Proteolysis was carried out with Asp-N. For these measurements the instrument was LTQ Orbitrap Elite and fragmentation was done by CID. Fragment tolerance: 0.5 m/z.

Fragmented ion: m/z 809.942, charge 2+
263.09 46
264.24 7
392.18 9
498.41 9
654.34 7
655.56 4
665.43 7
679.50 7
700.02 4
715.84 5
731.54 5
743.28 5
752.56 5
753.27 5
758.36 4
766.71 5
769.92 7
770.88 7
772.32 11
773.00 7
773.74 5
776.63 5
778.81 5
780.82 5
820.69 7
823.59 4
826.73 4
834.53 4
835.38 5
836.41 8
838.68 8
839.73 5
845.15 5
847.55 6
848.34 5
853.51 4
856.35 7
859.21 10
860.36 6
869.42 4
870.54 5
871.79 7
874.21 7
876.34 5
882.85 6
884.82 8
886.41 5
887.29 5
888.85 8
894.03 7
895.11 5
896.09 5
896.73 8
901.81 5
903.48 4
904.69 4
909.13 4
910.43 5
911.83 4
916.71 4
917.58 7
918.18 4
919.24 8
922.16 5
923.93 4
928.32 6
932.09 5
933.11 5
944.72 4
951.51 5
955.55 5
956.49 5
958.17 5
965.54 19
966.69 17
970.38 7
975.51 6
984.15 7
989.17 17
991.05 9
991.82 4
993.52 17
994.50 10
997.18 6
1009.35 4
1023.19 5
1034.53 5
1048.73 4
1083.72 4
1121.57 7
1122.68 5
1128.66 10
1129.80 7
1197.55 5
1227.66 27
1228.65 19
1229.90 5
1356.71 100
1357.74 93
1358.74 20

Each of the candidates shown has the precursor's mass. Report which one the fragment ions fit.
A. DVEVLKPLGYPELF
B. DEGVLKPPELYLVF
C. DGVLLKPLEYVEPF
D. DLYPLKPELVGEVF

C, which is DGVLLKPLEYVEPF.

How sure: very strong
Peaks accounted for:
- 263.09: y2
- 392.18: y3
- 654.34: y5
- 993.52: y8
- 1121.57: y9
- 498.41: b5
- 836.41: b8
- 965.54: b9
- 1128.66: b10
- 1227.66: b11
- 1356.71: b12
- 975.51: y8-H2O
- 994.50: y8 13C
- 1122.68: y9 13C
- 1129.80: b10 13C
- 1228.65: b11 13C
- 1357.74: b12 13C